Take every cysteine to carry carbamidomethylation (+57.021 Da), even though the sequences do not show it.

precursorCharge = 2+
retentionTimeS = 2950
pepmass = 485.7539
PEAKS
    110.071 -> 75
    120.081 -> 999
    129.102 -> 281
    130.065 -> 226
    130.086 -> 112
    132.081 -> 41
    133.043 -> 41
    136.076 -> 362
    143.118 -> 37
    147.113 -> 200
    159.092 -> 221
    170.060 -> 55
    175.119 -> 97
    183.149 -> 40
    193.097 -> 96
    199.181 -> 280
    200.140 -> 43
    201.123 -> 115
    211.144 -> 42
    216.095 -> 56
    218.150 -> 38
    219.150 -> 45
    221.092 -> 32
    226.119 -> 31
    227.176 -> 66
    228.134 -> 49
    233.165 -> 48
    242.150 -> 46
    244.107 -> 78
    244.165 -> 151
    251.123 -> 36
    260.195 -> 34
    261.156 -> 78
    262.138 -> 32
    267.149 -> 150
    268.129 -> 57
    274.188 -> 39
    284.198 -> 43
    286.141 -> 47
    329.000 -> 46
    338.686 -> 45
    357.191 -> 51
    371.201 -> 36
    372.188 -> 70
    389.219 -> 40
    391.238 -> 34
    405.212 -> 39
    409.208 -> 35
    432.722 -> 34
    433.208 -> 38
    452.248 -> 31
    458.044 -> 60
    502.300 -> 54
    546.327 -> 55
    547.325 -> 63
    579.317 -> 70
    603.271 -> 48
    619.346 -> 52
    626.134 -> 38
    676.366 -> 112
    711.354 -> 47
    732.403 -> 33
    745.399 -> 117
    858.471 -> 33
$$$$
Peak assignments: y1 +K 147.113, y2 +P 244.165, y3 +F 391.238, y5 +ST 579.317, y6 +P 676.366, y6^2 338.686, y1-H2O 129.102, y1-NH3 130.086, a2 267.149, int PST-H2O 268.129, int PST 286.141, int FPST 433.208, Imm-F 120.081
Ranked matches: {"FFPSTFPK": "98%"}
Modifications: none | Theoretical neutral mass: 969.4960 Da | Matched intensity: 40% | Backbone bonds with an ion: 5 of 7 | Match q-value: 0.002 | Species: Oryctolagus cuniculus | Observed mass: 969.493 Da | Stretches of unproven order: S4-T5

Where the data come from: Species sampled: Oryctolagus cuniculus. Experimental condition: material: brain-derived extracellular vesicles. Proteins were cut into peptides with trypsin. These spectra were measured on Orbitrap Exploris 240.